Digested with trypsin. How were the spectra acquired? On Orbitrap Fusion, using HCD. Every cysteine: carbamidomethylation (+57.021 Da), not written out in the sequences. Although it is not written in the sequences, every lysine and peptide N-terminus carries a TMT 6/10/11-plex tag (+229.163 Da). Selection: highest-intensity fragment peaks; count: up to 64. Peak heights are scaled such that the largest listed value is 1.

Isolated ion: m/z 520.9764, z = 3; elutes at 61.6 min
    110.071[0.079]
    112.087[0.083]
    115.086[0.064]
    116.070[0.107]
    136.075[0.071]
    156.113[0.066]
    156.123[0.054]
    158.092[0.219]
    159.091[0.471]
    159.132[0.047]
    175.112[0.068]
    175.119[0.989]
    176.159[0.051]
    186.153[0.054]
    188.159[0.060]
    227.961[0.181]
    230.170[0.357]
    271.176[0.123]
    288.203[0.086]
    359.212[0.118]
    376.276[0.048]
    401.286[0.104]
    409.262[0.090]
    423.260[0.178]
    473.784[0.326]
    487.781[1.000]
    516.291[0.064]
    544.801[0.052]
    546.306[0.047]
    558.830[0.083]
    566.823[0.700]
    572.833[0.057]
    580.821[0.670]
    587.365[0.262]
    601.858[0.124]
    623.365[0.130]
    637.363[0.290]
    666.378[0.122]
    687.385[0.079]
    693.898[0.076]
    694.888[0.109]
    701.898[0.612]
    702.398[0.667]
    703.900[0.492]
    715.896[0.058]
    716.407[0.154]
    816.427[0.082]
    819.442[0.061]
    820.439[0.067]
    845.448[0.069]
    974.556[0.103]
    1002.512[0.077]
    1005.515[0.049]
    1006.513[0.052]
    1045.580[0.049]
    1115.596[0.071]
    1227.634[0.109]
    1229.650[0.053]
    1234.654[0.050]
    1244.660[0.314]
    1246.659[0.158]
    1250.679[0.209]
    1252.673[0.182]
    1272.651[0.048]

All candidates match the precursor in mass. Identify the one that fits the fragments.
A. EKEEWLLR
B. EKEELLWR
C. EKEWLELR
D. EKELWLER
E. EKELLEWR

EKEEWLLR, labeled A.

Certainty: 0.99
Peaks accounted for: 175.119 (y1), 288.203 (y2), 401.286 (y3), 587.365 (y4), 716.407 (y5), 845.448 (y6), 601.858 (y7^2+), 359.212 (b1), 423.260 (b3^2+), 974.556 (b4), 487.781 (b4^2+), 580.821 (b5^2+), 637.363 (b6^2+), 693.898 (b7^2+), 158.092 (y1-NH3), 271.176 (y2-NH3), 112.087 (imm. R-NH3), 159.091 (imm. W), 230.170 (tag ion)